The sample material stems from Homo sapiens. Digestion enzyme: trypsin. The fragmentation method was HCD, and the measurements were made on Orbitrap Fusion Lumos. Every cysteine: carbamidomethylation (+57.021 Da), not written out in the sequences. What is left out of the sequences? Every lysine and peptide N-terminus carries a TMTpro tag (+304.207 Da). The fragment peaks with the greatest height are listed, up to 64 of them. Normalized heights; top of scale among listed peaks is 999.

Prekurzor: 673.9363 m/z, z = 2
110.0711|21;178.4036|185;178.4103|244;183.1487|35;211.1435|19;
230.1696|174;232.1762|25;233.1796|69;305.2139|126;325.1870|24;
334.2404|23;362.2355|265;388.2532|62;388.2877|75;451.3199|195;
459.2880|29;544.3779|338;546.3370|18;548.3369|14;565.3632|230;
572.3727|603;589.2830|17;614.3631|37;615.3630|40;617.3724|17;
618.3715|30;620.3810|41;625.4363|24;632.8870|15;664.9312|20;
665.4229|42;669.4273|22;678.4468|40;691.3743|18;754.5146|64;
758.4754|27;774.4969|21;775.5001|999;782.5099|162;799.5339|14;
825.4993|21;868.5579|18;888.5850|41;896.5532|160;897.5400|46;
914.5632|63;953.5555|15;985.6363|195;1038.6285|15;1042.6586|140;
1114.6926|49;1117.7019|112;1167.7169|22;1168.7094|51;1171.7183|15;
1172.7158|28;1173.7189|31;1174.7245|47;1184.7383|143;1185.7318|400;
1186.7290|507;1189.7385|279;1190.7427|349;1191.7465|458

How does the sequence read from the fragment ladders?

Charge 2+ and m/z 673.9363 put the neutral mass of the precursor at 1345.858 Da.

y series, C-terminal residue first, counted from water plus a proton (19.018):
y1 451.3199: +432.3021 = K(+304.21)
y2 565.3632: +114.0433 = N
y3 678.4468: +113.0836 = L/I
y4 775.5001: +97.0533 = P
y5 888.5850: +113.0849 = L/I
y6 985.6363: +97.0513 = P
From: last y ion; to: whole peptide (MH+); difference: 361.23 = G with the terminal +304.21

The b series is read from the N-terminus and starts from a proton (1.007):
b1 362.2355: +361.2282 = G with the terminal +304.21
b2 459.2880: +97.0525 = P
b3 572.3727: +113.0847 = L/I
b4 669.4273: +97.0546 = P
b5 782.5099: +113.0826 = L/I
b6 896.5532: +114.0433 = N
Gap from the last b ion to MH+ - H2O: 432.30 = K(+304.21)

Match = GPLPLNK, mass (calc.) = 1345.858 Da. The ladders do not distinguish L from I.

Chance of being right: 99%
Peak annotations:
* 451.32 = y1
* 565.36 = y2
* 678.45 = y3
* 775.50 = y4
* 388.25 = y4(2+)
* 888.59 = y5
* 985.64 = y6
* 362.24 = b1
* 459.29 = b2
* 572.37 = b3
* 669.43 = b4
* 782.51 = b5
* 896.55 = b6
* 548.34 = y2-NH3
* 758.48 = y4-NH3
* 334.24 = a1
* 544.38 = a3
* 754.51 = a5
* 868.56 = a6
* 664.93 = precursor-H2O(2+)
* 665.42 = precursor-NH3(2+)
* 183.15 = internal-PL-CO
* 211.14 = internal-PL
* 325.19 = internal-PLN
* 305.21 = tag ion